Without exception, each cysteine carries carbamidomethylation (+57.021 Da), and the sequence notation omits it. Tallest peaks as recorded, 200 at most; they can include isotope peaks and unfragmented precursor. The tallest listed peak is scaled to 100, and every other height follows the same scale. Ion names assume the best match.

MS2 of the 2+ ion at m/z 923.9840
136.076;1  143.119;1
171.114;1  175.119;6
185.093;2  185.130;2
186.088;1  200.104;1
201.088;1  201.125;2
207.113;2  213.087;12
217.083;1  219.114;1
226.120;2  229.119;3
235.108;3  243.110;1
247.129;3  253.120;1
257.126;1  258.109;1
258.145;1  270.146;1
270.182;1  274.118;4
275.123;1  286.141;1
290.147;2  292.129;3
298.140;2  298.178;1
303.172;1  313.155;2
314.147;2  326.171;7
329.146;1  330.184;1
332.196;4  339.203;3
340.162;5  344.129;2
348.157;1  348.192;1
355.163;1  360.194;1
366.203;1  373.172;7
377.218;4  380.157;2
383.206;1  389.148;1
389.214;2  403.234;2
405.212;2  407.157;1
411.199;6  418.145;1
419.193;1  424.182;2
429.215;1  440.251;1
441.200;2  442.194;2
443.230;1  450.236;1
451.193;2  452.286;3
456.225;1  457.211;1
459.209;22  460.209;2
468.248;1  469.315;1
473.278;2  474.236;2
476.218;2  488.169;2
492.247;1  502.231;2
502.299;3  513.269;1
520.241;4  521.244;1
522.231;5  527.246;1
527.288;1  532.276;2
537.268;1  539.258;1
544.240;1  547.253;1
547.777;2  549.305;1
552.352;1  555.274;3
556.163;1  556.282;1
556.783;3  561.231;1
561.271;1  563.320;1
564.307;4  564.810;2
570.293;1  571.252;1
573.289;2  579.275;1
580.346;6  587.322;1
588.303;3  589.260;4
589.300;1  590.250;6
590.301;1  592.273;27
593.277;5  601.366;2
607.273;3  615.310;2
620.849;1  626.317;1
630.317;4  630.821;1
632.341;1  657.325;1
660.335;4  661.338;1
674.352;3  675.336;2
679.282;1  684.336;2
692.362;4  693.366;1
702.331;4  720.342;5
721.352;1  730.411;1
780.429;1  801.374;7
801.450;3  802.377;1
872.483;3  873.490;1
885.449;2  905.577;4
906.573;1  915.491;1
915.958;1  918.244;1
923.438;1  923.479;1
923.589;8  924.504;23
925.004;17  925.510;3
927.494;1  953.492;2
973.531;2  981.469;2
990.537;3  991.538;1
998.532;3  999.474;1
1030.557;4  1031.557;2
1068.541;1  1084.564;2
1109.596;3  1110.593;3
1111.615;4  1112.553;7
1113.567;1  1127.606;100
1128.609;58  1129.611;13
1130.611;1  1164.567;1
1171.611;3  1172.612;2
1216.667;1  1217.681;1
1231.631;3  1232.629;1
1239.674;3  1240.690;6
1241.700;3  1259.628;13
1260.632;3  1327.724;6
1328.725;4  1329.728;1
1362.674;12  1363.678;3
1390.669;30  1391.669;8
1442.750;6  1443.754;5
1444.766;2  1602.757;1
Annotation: 175.119 (y1 +R), 290.147 (y2 +D), 389.214 (y3 +V), 502.299 (y4 +L), 601.366 (y5 +V), 730.411 (y6 +E), 801.450 (y7 +A), 872.483 (y8 +A), 973.531 (y9 +T), 1030.557 (y10 +G), 1127.606 (y11 +P), 564.307 (y11²⁺), 1240.690 (y12 +L), 620.849 (y12²⁺), 1327.724 (y13 +S), 1442.750 (y14 +D), 235.108 (b2 +FS), 292.129 (b3 +G), 405.212 (b4 +L), 520.241 (b5 +D), 607.273 (b6 +S), 1109.596 (y11-H2O), 274.118 (b3-H2O), 502.231 (b5-H2O), 589.260 (b6-H2O), 207.113 (a2), 377.218 (a4), 492.247 (a5), 579.275 (a6), 258.145 (internal SGL), 298.178 (internal SLP), 373.172 (internal SGLD), 527.246 (internal PGTAAE), 275.123 (b3-H2O+i), 521.244 (b5+i), 564.810 (y11²⁺+i), 873.490 (y8+i), 1031.557 (y10+i), 1110.593 (y11-H2O+i), 1128.609 (y11+i), 1129.611 (y11+2i), 1130.611 (y11+3i), 1241.700 (y12+i), 1328.725 (y13+i), 1329.728 (y13+2i), 1443.754 (y14+i), 1444.766 (y14+2i)
What it could be:
* FSGLDSLPGTAAEVLVDR: 99%
Modified residues: none
Calculated mass: 1845.9472 Da
Error: +3.4 ppm
Explained intensity: 40%
Bond coverage: 16 of 17
Protein's organism: Synechocystis sp.
Measured neutral mass: 1845.953 Da
Stretches of unproven order: F1-S2
Probably mixed in: GIDRETEPTLFMPDLD (2+, m/z 924.94): 171.114 (b2), 247.129 (y2), 286.141 (b3), 459.209 (y4), 590.250 (y5), 801.374 (b7), 999.474 (b9), 1112.553 (b10), 1259.628 (b11), 1390.669 (b12), 1602.757 (b14)

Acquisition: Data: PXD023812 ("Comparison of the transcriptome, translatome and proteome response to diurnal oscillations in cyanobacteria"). The sample was taken from Synechocystis sp. PCC 6803 substr. GT-I. Experimental condition: strain: PCC 6803 substrain GT-I; material: cells; medium: BG-11; setting: turbidostat photobioreactor, artificial day-night light regime, 7% CO2. Digestion of the proteins employed trypsin. Instrument = Q Exactive HF; fragmentation = HCD.